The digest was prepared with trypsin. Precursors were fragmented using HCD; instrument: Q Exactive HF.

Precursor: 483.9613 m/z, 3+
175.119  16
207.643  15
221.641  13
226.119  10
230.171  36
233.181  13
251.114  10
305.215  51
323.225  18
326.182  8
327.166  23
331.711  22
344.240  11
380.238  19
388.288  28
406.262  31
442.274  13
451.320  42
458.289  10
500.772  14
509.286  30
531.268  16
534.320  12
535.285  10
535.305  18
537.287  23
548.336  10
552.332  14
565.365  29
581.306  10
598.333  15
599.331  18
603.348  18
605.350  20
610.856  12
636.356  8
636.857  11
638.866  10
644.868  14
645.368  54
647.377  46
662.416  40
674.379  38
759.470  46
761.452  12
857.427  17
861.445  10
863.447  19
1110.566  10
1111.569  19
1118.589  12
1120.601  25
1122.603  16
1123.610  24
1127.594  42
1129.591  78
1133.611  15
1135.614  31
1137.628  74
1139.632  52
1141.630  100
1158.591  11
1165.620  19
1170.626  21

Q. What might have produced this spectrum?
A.
1. (tmtpro)-TERPPNK(tmtpro) 99%

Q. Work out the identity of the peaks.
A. y1 = 451.320; y2 = 565.365; y3 = 662.416; y3²⁺ = 331.711; y4 = 759.470; y4²⁺ = 380.238; y5²⁺ = 458.289; b1 = 406.262; b2 = 535.305; y2-NH3 = 548.336; b3-NH3 = 674.379; whole tag = 305.215

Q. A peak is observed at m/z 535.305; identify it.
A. The identity of the m/z 535.305 peak is b2: the first 2 residues (TE), charge 1+.